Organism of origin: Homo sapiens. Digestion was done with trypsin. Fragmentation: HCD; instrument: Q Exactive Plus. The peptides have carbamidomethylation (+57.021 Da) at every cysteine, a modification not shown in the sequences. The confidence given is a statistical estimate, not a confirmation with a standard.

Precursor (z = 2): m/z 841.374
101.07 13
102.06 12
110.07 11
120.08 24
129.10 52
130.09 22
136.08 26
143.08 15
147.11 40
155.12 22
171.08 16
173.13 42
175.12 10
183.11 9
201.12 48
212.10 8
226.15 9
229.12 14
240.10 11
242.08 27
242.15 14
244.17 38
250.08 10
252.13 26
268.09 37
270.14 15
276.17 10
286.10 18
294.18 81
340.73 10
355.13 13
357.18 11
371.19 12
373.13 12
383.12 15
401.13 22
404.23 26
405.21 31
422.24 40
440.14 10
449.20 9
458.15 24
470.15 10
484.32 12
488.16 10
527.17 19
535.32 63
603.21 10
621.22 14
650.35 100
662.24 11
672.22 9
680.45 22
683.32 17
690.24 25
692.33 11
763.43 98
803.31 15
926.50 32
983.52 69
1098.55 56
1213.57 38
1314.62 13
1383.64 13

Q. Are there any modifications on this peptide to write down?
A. Yes, as follows: phosphorylation on S3.

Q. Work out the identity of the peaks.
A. 147.11 -> y1 +K, 294.18 -> y2 +F, 422.24 -> y3 +Q, 535.32 -> y4 +L, 650.35 -> y5 +D, 763.43 -> y6 +I, 926.50 -> y7 +Y, 983.52 -> y8 +G, 1098.55 -> y9 +D, 1213.57 -> y10 +D, 1314.62 -> y11 +T, 201.12 -> b2 +LS, 129.10 -> y1-H2O, 130.09 -> y1-NH3, 276.17 -> y2-H2O, 404.23 -> y3-H2O, 405.21 -> y3-NH3, 1383.64 -> y12-H3PO4, 692.33 -> y12-H3PO4^2+, 183.11 -> b2-H2O, 270.14 -> b3-H3PO4, 371.19 -> b4-H3PO4, 173.13 -> a2, 229.12 -> int. ID, 242.15 -> int. LQ, 357.18 -> int. DLQ, 449.20 -> int. DGYI, 101.07 -> immonium Q, 120.08 -> immonium F, 136.08 -> immonium Y

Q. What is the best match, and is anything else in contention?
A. LSS[+79.9663]TDDGYIDLQFK
Match confidence: very high

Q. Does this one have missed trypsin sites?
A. There are none.

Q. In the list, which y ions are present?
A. y1, y2, y3, y4, y5, y6, y7, y8, y9, y10 and y11.

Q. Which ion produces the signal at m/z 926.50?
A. The peak at m/z 926.50 belongs to y7, i.e. the last 7 residues (YIDLQFK), charge 1+.